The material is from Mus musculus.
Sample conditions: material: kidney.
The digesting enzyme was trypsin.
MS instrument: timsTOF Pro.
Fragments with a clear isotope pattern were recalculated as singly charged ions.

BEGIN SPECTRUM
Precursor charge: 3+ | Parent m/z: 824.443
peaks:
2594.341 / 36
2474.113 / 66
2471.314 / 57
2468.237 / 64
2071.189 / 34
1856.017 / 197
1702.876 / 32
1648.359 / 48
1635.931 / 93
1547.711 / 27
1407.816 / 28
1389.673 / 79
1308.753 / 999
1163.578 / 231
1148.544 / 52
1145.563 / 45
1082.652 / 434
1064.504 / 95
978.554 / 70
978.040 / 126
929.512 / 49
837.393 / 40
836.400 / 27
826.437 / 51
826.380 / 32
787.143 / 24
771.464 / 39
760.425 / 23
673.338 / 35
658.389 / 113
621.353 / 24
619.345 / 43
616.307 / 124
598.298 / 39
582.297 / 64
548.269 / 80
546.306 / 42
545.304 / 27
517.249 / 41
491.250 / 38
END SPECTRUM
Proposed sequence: GMNTLVGYDLVPEPK(+86.04)IIDAALR
Confidence: about even
Observed mass: 2470.307 Da
Marked peaks: 1308.753 y11, 1082.652 y9, 1163.578 b11, 1856.017 y16, 978.040 y17^2, 616.307 b6, 658.389 y6, 1064.504 b10, 1635.931 y14, 1389.673 b13, 2471.314 prec, 1145.563 b11-18, 517.249 b5, 771.464 y7, 598.298 b6-18, 491.250 int(YDLV), 673.338 b7, 1407.816 y12, 545.304 y5, 836.400 b8